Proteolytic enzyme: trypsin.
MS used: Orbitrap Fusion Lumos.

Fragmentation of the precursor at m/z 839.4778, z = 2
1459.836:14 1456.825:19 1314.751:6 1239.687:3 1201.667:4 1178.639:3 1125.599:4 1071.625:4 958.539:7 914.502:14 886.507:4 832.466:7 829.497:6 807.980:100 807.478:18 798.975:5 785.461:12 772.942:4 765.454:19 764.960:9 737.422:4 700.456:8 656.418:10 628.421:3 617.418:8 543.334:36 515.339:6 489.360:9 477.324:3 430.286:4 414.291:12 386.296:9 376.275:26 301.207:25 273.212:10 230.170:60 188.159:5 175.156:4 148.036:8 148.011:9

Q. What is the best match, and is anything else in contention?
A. [+229.1629]-ALEIEEM[+15.9949]QLK[+229.1629] (prob. 99%)

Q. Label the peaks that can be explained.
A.
ion	m/z
y1	376.275
y2	489.360
y3	617.418
b1	301.207
b2	414.291
b3	543.334
b4	656.418
b5	785.461
b6	914.502
y4-CH4SO	700.456
y5-CH4SO	829.497
y6-CH4SO	958.539
y7-CH4SO	1071.625
b8-CH4SO	1125.599
a1	273.212
a2	386.296
a3	515.339
a4	628.421
a6	886.507
precursor-CH4SO++	807.478
intact tag	230.170

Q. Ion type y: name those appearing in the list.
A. y1, y2 and y3.

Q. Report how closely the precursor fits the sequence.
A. Theoretical m/z 839.4785; mass error -0.8 ppm.

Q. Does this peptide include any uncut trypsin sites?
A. None.